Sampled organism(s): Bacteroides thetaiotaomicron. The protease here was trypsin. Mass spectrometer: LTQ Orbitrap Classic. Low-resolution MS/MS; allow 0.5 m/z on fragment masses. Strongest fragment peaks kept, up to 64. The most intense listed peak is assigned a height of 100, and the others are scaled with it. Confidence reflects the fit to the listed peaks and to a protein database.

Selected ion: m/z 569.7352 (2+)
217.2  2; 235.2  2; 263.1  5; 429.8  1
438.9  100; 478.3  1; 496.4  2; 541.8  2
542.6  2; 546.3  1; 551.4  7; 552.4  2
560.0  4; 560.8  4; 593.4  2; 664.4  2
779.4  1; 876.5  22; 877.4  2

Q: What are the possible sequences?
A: {"FDPDADDTSR": 0.99}

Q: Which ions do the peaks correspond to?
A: 438.9 is y8++ | 876.5 is y8 | 263.1 is b2 | 560.8 is parent-H2O++ | 664.4 is y6 | 593.4 is y5 | 478.3 is y4 | 546.3 is b5